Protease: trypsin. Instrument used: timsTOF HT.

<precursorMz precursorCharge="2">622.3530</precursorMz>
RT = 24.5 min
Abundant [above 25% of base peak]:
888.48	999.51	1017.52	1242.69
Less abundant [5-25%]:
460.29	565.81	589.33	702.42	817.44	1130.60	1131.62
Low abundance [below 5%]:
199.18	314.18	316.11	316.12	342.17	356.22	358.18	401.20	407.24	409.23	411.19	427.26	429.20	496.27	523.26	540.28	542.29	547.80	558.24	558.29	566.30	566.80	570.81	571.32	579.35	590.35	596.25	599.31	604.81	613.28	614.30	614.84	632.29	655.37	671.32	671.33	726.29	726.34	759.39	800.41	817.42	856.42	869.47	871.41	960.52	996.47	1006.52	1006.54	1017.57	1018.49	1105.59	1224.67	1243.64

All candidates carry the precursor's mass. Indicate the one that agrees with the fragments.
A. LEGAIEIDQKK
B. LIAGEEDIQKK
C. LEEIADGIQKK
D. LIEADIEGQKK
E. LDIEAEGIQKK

Option D. In terms of matched b and y ions, the counts are 2 for A, 3 for B, 3 for C, 13 for D and 5 for E.

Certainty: 0.99
Explained peaks:
mz,ion
460.29,y4
589.33,y5
702.42,y6
817.44,y7
409.23,y7^2
888.48,y8
1017.52,y9
1130.60,y10
565.81,y10^2
356.22,b3
427.26,b4
542.29,b5
655.37,b6
571.32,y5-18
800.41,y7-17
999.51,y9-18
199.18,a2
316.12,int EAD
429.20,int IEAD